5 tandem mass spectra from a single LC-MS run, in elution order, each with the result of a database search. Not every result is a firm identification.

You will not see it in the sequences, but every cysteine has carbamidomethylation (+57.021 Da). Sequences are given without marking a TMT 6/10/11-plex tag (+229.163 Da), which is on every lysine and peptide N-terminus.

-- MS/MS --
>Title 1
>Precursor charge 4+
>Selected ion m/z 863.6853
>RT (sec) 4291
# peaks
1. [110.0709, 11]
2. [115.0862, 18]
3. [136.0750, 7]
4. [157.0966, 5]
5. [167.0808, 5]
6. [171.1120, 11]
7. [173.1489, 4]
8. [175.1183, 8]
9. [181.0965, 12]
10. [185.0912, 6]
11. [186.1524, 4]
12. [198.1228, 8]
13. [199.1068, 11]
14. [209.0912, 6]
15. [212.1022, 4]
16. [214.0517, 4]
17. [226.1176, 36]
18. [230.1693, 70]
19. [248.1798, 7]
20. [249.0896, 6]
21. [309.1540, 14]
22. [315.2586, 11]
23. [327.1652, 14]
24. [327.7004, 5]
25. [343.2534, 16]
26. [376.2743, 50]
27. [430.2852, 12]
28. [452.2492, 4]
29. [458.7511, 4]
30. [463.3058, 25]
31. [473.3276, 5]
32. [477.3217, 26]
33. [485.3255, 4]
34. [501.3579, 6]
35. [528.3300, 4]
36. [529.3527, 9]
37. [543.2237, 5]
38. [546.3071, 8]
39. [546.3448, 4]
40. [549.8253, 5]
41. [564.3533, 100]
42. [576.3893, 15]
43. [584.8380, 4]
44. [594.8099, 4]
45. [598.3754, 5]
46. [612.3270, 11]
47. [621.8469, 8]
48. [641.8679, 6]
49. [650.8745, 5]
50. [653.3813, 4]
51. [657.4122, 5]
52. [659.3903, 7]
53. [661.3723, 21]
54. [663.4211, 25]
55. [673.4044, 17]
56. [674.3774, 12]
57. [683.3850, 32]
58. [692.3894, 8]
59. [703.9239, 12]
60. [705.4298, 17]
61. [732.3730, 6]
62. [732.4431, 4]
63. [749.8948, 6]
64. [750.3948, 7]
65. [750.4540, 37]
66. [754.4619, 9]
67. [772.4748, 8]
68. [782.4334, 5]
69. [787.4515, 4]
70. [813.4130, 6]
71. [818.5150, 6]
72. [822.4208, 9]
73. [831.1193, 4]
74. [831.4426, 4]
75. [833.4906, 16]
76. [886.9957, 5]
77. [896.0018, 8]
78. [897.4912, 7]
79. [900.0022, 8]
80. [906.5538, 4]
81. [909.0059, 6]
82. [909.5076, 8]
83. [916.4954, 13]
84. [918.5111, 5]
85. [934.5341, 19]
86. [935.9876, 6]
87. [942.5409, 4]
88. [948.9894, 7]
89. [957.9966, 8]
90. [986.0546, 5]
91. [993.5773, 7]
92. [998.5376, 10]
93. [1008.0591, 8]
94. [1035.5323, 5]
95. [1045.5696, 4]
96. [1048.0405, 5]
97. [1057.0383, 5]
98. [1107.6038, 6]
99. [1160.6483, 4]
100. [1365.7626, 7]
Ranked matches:
1) LSVGSVTS[+79.9663]RPSTPTLGT[+79.9663]PTPQTM[+15.9949]SVSTK [unlikely]
2) LSVGSVTS[+79.9663]RPST[+79.9663]PTLGTPTPQTM[+15.9949]SVSTK [unlikely]
3) LSVGSVTS[+79.9663]RPSTPTLGTPT[+79.9663]PQTM[+15.9949]SVSTK [unlikely]
4) LSVGSVT[+79.9663]SRPSTPTLGT[+79.9663]PTPQTM[+15.9949]SVSTK [unlikely]
Localization is not certain.
Annotation (top candidate): 230.1693: cleaved tag, 309.1540: int TPQ-H2O, 315.2586: a1, 327.1652: int TPQ, 343.2534: b1, 376.2743: y1, 430.2852: b2, 477.3217: y2, 501.3579: a3, 529.3527: b3, 546.3448: y3-H2O, 549.8253: b9-H3PO4++, 564.3533: y3, 612.3270: y9++, 641.8679: b11-H3PO4++, 663.4211: y4, 673.4044: b5, 692.3894: b12-H3PO4++, 732.3730: b12-H2O++, 732.4431: y5-H2O, 750.4540: y5, 754.4619: b6-H2O, 772.4748: b6, 833.4906: y6-CH4SO, 897.4912: y6, 934.5341: y7-CH4SO, 942.5409: b8-H3PO4, 998.5376: y7

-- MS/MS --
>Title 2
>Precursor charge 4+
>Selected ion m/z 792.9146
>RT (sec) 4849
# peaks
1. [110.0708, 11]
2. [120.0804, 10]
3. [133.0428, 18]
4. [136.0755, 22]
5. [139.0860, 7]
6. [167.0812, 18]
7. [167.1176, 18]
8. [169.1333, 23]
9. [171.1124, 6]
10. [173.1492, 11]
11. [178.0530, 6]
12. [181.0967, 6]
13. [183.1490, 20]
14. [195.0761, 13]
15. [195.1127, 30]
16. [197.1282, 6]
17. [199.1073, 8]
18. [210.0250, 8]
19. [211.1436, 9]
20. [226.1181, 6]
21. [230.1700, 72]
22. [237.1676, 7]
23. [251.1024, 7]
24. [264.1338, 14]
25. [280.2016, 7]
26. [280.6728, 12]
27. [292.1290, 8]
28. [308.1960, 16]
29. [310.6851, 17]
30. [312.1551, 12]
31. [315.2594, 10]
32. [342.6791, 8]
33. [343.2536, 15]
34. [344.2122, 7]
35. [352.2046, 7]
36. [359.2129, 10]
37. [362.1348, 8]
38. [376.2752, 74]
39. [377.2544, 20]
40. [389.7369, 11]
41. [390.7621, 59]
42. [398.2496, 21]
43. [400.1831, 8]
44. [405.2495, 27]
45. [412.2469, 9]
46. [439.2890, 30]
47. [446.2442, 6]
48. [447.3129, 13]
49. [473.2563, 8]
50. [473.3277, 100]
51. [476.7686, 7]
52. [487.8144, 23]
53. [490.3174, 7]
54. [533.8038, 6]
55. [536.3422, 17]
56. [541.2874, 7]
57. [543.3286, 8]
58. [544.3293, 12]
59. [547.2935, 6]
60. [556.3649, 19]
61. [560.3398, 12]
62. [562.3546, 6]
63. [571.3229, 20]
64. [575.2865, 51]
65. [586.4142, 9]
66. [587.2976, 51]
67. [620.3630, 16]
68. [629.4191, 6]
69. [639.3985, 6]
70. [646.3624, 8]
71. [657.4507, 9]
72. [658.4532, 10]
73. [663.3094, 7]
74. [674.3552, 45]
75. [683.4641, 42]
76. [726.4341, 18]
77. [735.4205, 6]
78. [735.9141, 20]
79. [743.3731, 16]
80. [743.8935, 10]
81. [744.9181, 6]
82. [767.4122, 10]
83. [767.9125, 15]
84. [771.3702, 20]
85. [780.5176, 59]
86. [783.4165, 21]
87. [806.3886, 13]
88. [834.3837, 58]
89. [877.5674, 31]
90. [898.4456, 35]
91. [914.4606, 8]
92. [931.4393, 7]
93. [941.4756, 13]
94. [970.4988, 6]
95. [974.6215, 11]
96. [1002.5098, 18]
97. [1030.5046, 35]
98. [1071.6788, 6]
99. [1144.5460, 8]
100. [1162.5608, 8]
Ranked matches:
1) ESEVCPVPTNS[+79.9663]PSPPPLPPPPPLPK [possible]
2) ESEVCPVPTNSPS[+79.9663]PPPLPPPPPLPK [possible]
3) ESEVCPVPT[+79.9663]NSPSPPPLPPPPPLPK [unlikely]
Localization is not certain.
Annotation (top candidate): 133.0428: Imm-C(cam), 230.1700: cleaved tag, 237.1676: y2++, 308.1960: int PPL, 359.2129: b1, 376.2752: y1, 390.7621: y5++, 405.2495: int PPPL, 439.2890: y6++, 446.2442: b2, 473.3277: y2, 487.8144: y7++, 536.3422: y8++, 547.2935: a3, 575.2865: b3, 586.4142: y3, 646.3624: a4, 674.3552: b4, 683.4641: y4, 780.5176: y5, 806.3886: a5, 834.3837: b5, 877.5674: y6, 931.4393: b6, 974.6215: y7, 1002.5098: a7, 1030.5046: b7, 1071.6788: y8

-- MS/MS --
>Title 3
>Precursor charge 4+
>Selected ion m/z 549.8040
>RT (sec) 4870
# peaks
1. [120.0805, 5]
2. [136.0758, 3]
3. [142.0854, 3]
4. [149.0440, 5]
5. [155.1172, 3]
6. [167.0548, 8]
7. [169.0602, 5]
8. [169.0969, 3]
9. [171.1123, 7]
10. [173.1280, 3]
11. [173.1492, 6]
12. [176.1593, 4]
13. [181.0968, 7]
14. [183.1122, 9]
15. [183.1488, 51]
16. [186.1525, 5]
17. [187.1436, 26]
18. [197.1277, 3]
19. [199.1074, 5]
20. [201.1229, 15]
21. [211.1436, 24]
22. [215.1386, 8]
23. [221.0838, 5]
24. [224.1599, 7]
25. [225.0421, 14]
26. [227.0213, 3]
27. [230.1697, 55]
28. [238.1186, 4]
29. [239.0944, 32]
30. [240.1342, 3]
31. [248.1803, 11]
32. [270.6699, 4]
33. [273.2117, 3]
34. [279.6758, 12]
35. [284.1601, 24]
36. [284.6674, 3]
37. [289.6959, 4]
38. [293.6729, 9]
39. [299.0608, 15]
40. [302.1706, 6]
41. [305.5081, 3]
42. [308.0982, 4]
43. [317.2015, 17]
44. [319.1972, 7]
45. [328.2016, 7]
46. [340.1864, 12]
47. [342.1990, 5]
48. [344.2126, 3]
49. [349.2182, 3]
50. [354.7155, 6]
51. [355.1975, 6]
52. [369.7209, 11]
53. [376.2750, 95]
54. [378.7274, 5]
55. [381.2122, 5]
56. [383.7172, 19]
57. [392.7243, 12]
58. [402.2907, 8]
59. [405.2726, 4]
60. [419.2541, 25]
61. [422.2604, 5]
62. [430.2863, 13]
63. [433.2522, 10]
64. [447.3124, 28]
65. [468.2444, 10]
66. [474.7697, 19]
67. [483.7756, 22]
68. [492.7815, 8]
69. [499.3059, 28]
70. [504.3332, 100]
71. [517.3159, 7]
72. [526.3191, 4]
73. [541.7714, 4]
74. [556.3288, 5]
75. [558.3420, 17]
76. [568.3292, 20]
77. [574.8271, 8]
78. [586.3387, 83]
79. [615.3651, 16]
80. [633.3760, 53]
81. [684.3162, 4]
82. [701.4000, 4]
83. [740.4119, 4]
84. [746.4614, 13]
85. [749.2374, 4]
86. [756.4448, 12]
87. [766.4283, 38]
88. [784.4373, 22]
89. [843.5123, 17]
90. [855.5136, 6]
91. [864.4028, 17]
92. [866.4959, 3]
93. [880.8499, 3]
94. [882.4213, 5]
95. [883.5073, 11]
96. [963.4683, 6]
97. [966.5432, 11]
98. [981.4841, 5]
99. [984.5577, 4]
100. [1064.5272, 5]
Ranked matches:
1) SLSS[+79.9663]PTVTLSAPLEGAK [probable]
2) SLS[+79.9663]SPTVTLSAPLEGAK [unlikely]
Localization is not certain.
Annotation (top candidate): 169.0969: int AP, 171.1123: int PT-CO, 173.1280: int LS-CO, 181.0968: int PT-H2O, 183.1122: int LS-H2O, 183.1488: int PL-CO, 187.1436: int TL-CO, 197.1277: int TL-H2O, 199.1074: int PT, 201.1229: int LS, 211.1436: int PL, 215.1386: int TL, 224.1599: y2++, 230.1697: cleaved tag, 284.1601: int TVT-H2O, 302.1706: int TVT, 317.2015: b1, 340.1864: int PLE, 376.2750: y1, 402.2907: a2, 422.2604: y6++, 430.2863: b2, 447.3124: y2, 468.2444: int PLEGA, 492.7815: y8-NH3++, 499.3059: b3-H2O, 504.3332: y3, 517.3159: b3, 586.3387: b4-H3PO4, 615.3651: y4-H2O, 633.3760: y4, 684.3162: b4, 746.4614: y5, 784.4373: b6-H3PO4, 843.5123: y6, 864.4028: b6-H2O, 882.4213: b6, 883.5073: b7-H3PO4, 963.4683: b7-H2O, 981.4841: b7, 984.5577: b8-H3PO4, 1064.5272: b8-H2O

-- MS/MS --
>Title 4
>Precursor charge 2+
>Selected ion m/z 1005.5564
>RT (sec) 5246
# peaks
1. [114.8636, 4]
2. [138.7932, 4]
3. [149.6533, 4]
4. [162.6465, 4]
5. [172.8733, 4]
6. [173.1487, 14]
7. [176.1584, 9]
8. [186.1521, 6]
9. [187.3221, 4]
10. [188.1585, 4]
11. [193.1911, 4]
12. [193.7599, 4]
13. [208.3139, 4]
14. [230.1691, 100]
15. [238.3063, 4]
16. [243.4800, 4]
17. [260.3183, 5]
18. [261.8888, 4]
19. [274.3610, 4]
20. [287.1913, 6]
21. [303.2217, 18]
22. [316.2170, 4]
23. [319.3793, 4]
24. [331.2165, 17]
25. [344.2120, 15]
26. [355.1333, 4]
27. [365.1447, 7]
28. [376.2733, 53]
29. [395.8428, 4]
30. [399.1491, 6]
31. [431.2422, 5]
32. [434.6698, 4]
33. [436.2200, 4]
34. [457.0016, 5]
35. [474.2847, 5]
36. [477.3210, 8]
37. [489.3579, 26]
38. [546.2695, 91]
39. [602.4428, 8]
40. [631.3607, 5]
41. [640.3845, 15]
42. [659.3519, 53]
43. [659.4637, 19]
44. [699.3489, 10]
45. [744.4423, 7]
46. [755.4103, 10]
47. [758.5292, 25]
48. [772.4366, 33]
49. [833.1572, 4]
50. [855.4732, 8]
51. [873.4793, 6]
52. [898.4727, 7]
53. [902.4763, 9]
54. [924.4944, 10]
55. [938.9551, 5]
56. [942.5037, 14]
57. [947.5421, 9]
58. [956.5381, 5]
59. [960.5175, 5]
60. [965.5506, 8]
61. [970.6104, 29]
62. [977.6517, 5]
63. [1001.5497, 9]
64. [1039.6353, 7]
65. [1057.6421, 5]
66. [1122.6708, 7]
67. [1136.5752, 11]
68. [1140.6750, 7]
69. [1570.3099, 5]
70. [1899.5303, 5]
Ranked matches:
1) NSDLLTS[+79.9663]PDVGLLK [likely]
2) NSDLLT[+79.9663]SPDVGLLK [unlikely]
Localization is not certain.
Annotation (top candidate): 230.1691: cleaved tag, 316.2170: a1, 344.2120: b1, 376.2733: y1, 431.2422: b2, 489.3579: y2, 546.2695: b3, 602.4428: y3, 631.3607: a4, 659.3519: b4, 659.4637: y4, 744.4423: a5, 755.4103: b5-NH3, 758.5292: y5, 772.4366: b5, 855.4732: b6-H2O, 873.4793: b6, 942.5037: b7-H3PO4, 970.6104: y7, 1039.6353: y8-H3PO4, 1140.6750: y9-H3PO4

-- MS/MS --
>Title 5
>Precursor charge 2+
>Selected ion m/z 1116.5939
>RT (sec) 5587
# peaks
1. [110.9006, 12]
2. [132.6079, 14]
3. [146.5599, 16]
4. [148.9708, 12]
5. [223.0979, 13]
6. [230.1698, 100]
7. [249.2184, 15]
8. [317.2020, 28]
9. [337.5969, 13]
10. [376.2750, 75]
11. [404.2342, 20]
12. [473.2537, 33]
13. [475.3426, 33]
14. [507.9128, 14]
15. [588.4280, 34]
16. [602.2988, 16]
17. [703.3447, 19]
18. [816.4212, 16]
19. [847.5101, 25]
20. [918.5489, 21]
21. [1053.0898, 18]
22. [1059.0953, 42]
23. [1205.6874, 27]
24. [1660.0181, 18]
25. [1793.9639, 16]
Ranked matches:
1) SSS[+79.9663]ETILSSLAGSDIVK [likely]
2) SSSET[+79.9663]ILSSLAGSDIVK [unlikely]
Localization is not certain.
Annotation (top candidate): 230.1698: cleaved tag, 317.2020: b1, 376.2750: y1, 404.2342: b2, 473.2537: b3-H3PO4, 475.3426: y2, 588.4280: y3, 602.2988: b4-H3PO4, 703.3447: b5-H3PO4, 816.4212: b6-H3PO4, 847.5101: y6, 918.5489: y7, 1205.6874: y10

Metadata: The sample is from Homo sapiens. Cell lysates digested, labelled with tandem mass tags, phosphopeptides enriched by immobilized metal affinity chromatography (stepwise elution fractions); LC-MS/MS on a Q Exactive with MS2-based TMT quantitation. Proteins were cut into peptides with trypsin. For these measurements the instrument was Q Exactive.